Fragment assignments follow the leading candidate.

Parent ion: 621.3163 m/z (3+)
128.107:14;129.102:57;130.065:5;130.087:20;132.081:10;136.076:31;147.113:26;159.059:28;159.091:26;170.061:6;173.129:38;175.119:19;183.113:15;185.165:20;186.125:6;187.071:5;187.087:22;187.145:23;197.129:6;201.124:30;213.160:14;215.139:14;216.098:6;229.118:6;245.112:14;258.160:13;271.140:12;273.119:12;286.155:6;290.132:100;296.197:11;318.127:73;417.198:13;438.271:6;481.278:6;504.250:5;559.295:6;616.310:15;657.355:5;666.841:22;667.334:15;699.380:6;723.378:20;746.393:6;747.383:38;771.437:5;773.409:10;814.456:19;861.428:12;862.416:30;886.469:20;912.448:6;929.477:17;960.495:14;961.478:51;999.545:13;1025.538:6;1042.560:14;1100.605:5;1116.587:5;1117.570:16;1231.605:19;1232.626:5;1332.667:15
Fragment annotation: -
Proposed sequence: unassigned
Measured neutral mass: 1860.927 Da

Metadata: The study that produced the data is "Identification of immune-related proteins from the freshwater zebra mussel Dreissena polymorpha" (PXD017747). The biological source of the sample is Dreissena polymorpha. The digestion used trypsin. Data acquired on Q Exactive HF.